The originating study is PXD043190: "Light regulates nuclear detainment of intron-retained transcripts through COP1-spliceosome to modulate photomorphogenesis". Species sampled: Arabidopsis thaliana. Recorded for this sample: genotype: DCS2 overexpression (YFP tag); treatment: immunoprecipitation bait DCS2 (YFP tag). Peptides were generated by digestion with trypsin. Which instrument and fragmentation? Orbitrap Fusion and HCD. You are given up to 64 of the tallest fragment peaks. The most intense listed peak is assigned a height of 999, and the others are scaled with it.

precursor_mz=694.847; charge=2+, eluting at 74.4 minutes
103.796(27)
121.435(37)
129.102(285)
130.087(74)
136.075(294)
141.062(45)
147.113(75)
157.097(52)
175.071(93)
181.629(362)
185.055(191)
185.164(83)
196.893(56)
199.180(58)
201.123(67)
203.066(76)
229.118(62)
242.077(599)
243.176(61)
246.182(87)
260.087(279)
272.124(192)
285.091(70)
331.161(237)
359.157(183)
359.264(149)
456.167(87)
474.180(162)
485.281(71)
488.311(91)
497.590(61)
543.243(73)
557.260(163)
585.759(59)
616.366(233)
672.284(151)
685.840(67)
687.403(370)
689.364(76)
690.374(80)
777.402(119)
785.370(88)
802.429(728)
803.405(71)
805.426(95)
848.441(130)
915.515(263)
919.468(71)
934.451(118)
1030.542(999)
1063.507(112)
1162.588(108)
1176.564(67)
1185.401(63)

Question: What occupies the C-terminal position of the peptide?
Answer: Lysine (K)

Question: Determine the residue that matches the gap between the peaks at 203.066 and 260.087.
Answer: A gap of 57.021 fits glycine (G), residue mass 57.021.

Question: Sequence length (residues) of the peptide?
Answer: Number of residues: 14.

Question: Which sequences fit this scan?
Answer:
  DSGVDIDAGAELVK (0.99)

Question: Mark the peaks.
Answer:
m/z 129.102: y1-H2O+
m/z 130.087: y1-NH3+
m/z 147.113: y1+
m/z 157.097: internal GV
m/z 175.071: a2+
m/z 185.055: b2-H2O+
m/z 201.123: internal DI-CO
m/z 203.066: b2+
m/z 229.118: internal DI
m/z 242.077: b3-H2O+
m/z 246.182: y2+
m/z 260.087: b3+
m/z 272.124: internal GVD
m/z 331.161: a4+
m/z 359.157: b4+
m/z 359.264: y3+
m/z 456.167: b5-H2O+
m/z 474.180: b5+
m/z 488.311: y4+
m/z 616.366: y6+
m/z 685.840: precursor-H2O++
m/z 687.403: y7+
m/z 802.429: y8+
m/z 915.515: y9+
m/z 1030.542: y10+

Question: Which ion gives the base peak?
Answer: m/z 1030.542 is due to y10+, that is, the last 10 residues (DIDAGAELVK), charge 1+.